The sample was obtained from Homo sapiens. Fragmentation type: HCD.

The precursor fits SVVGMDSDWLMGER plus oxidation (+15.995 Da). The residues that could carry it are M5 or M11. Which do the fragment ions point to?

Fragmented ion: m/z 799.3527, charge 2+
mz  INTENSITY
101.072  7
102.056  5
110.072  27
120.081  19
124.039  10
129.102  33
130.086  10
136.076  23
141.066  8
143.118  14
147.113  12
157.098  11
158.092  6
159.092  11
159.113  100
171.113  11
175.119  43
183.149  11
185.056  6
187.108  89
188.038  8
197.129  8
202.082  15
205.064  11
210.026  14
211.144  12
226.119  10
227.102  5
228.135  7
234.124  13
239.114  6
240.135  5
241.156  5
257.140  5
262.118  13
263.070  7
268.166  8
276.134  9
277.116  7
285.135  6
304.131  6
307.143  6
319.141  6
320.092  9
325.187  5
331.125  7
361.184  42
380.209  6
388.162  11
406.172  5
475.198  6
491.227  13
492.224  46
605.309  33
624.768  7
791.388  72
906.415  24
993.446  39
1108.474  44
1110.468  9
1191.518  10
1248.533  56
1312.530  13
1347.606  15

Placement on M5 fits y4 at 492.224, y6 at 791.388 and y9 at 1108.474; placement on M11 does not. Localized to M5: SVVGM(ox)DSDWLMGER.

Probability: 99%
Labelled peaks: 175.119 y1, 361.184 y3, 492.224 y4, 605.309 y5, 791.388 y6, 906.415 y7, 993.446 y8, 1108.474 y9, 1312.530 y11, 187.108 b2, 158.092 y1-NH3, 475.198 y4-NH3, 1191.518 y10-CH4SO, 1248.533 y11-CH4SO, 1347.606 y12-CH4SO, 268.166 b3-H2O, 325.187 b4-H2O, 159.113 a2, 129.102 int(VG-CO), 157.098 int(VG), 205.064 int(GM(ox)), 263.070 int(M(ox)D), 304.131 int(VGM(ox)), 320.092 int(GM(ox)D), 102.056 immonium E, 159.092 immonium W